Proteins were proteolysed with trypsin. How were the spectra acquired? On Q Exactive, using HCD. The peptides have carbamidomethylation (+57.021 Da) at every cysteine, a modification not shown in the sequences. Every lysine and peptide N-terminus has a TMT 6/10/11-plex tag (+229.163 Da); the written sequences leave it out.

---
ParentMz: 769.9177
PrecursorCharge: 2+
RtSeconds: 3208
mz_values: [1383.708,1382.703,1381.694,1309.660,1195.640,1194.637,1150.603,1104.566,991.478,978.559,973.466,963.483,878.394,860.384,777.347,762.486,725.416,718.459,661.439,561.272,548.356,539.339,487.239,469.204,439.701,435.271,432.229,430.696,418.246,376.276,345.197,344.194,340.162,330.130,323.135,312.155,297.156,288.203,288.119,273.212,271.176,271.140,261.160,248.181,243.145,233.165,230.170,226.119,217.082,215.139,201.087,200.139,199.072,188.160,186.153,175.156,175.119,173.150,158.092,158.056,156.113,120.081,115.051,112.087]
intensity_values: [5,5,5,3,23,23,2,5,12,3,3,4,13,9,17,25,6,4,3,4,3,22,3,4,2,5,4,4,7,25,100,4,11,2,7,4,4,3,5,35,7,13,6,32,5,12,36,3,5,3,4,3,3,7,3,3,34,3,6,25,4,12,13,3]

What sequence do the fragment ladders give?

The precursor appears at m/z 769.9177 with charge 2+; its neutral mass is 1537.821 Da.

The y ions, taken from the C-terminus, build up from water plus a proton (19.018):
y1 175.119: +156.101 = R
y2 288.203: +113.084 = L/I
y3 435.271: +147.068 = F
y4 548.356: +113.085 = L/I
y5 661.439: +113.083 = L/I
y6 762.486: +101.047 = T
y8 978.559: +216.073 = perhaps D + T, or E + S (order unknown)
y10 1194.637: +216.078 = perhaps D + T, or E + S (order unknown)
Going from the last y ion to the whole peptide (MH+): 344.19 = a gap consistent with D, after taking off the terminal +229.16

b series, N-terminal end first, starting from the mass of a proton (1.007):
b1 345.197: +344.190 = a gap consistent with D, after taking off the terminal +229.16
b2 432.229: +87.032 = S
b3 561.272: +129.043 = E
b5 777.347: +216.075 = perhaps D + T, or E + S (order unknown)
b6 878.394: +101.047 = T
b7 991.478: +113.084 = L/I
b8 1104.566: +113.088 = L/I
Mass difference, last b ion to MH+ minus H2O: 416.25 = an open gap

So far the sequence reads <344.190>SE<216.075>TLLFLR, with masses in place of the unread parts. Mass does not tell L from I, so L stands for either.

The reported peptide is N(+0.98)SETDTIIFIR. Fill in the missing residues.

344.190: (+229.16)-N(+0.98), 344.190 by calculation
216.075: TD, 216.075 by calculation
The whole peptide comes to 1537.819 Da, against 1537.821 measured.

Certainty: confident
Assignments: R-NH3 immonium (112.087) | F immonium (120.081) | y1-NH3 (158.092) | y1 (175.119) | internal-SE-H2O (199.072) | internal-TI (215.139) | internal-SE (217.082) | tag ion (230.170) | internal-IF-CO (233.165) | internal-IF (261.160) | y2-NH3 (271.176) | y2 (288.203) | b1 (345.197) | y3-NH3 (418.246) | b2 (432.229) | y3 (435.271) | y4 (548.356) | b3 (561.272) | y5 (661.439) | y6 (762.486) | b5 (777.347) | b6-H2O (860.384) | b6 (878.394) | a7 (963.483) | b7-H2O (973.466) | y8 (978.559) | b7 (991.478) | b8 (1104.566) | y10 (1194.637) | y10 isotope (1195.640)